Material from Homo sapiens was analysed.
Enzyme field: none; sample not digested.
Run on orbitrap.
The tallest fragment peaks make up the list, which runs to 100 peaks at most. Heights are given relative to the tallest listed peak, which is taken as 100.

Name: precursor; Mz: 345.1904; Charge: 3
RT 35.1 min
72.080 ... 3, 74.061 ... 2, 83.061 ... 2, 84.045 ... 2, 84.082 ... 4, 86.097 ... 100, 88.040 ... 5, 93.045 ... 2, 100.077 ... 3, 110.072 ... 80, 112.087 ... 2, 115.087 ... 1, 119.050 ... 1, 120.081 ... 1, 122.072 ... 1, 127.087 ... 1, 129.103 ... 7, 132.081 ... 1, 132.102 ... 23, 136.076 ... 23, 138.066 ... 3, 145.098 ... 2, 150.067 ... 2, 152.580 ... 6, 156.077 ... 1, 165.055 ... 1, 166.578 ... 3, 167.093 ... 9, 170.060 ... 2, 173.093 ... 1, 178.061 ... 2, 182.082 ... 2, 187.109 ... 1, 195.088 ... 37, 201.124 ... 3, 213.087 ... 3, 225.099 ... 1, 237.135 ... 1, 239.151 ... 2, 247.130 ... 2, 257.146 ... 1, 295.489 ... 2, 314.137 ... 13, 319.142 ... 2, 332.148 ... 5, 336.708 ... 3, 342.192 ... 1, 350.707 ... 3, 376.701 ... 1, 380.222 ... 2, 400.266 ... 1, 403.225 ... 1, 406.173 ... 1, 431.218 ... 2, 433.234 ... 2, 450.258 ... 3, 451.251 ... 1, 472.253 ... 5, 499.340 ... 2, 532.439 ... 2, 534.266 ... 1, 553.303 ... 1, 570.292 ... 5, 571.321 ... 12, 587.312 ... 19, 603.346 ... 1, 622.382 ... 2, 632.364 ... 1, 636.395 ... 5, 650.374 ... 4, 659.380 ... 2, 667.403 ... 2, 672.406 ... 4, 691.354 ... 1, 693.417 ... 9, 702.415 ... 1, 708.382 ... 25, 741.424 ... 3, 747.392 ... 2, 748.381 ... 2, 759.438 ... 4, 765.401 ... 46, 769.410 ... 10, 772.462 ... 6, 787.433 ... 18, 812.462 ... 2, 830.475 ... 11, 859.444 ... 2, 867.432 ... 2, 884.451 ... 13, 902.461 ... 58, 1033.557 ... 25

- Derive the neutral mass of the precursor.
  The expression (m/z − 1.00728) × 3 evaluates to 1032.549 Da.

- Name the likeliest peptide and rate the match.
  HGHVRISDL, secure, 99%

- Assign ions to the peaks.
  132.102 → y1
247.130 → y2
603.346 → y5
702.415 → y6
195.088 → b2
332.148 → b3
166.578 → b3^2
431.218 → b4
587.312 → b5
350.707 → b6^2
787.433 → b7
902.461 → b8
314.137 → b3-H2O
570.292 → b5-NH3
342.192 → b6-NH3^2
884.451 → b8-H2O
167.093 → a2
759.438 → a7
1033.557 → precursor
201.124 → internal-IS
237.135 → internal-HV
450.258 → internal-GHVR
472.253 → internal-RISD
72.080 → imm(V)
86.097 → imm(L/I)
88.040 → imm(D)
110.072 → imm(H)
112.087 → imm(R-NH3)

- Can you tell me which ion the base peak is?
  You are looking at imm(L/I) at m/z 86.097, which corresponds to the immonium ion of leucine or isoleucine.

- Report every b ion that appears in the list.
  b2, b3, b4, b5, b6, b7 and b8.

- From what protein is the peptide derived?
  Beta-adrenergic receptor kinase 1 (GRK2, P25098), residues 328 to 336.

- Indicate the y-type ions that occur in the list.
  y1, y2, y5 and y6.